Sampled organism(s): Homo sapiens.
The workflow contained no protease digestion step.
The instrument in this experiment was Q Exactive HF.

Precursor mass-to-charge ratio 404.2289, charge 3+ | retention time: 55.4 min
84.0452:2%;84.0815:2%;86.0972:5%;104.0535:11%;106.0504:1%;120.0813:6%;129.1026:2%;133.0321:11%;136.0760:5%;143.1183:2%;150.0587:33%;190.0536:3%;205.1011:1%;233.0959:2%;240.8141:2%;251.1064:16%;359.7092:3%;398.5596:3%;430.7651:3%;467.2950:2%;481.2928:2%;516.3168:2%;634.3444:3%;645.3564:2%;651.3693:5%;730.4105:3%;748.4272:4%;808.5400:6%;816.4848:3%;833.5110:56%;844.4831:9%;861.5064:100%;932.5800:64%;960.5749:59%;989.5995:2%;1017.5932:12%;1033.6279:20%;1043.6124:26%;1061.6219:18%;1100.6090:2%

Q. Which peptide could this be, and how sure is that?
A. RPRGPSPLVTM
Estimated confidence: high, 99%

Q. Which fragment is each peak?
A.
y1: 150.06
y2: 251.11
b6: 651.37
b7: 748.43
b8: 861.51
b9: 960.57
b10: 1061.62
y2-H2O: 233.10
b6-NH3: 634.34
b7-H2O: 730.41
b8-NH3: 844.48
b10-H2O: 1043.61
a8: 833.51
a9: 932.58
a10: 1033.63
immonium L/I: 86.10
immonium M: 104.05

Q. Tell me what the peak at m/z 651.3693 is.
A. m/z: 651.3693 | Ion: b6 | Description: the first 6 residues (RPRGPS), charge 1+

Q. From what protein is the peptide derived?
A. Serine/threonine-protein kinase SIK3 (SIK3, Q9Y2K2), residues 567 to 577.

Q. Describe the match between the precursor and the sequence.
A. Calc. m/z 404.2290, error -0.3 ppm.

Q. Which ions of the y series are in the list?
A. y1 and y2.